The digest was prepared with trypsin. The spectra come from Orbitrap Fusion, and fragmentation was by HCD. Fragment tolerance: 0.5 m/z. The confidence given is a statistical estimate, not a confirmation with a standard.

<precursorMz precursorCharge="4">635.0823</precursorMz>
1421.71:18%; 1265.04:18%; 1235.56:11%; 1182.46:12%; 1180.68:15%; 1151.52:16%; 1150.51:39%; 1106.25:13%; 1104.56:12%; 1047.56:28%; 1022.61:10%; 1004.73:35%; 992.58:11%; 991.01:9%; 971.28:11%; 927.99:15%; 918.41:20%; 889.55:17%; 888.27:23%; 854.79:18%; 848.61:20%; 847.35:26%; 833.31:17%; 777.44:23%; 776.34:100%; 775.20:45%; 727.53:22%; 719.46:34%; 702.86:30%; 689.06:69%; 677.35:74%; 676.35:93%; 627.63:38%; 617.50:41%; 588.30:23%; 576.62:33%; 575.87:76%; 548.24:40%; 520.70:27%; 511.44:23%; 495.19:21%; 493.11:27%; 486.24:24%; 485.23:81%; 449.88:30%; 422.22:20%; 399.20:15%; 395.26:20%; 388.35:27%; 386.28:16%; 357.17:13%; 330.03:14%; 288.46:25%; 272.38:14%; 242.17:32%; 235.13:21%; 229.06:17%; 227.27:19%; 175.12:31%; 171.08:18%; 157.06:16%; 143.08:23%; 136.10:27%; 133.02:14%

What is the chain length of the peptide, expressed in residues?
Its length is 22 residues.

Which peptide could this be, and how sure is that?
LQVEHPITECITGLDLVQEMIR
Probability: 0.99

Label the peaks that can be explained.
676.35 y5
575.87 b10++
548.24 y4
1150.51 b10
242.17 b2
175.12 y1
1047.56 b9
388.35 y6++
918.41 b8
1421.71 b13
1151.52 b10 13C
157.06 y1-H2O
1182.46 b21++

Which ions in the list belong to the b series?
b2, b8, b9, b10, b13 and b21.

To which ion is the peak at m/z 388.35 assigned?
Identity of m/z 388.35: y6++ - the last 6 residues (VQEMIR), charge 2+.

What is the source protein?
Propionyl-CoA carboxylase alpha chain, mitochondrial (pcca.L, A0A1L8HH71), residues 350 to 371.

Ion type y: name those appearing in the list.
y1, y4, y5 and y6.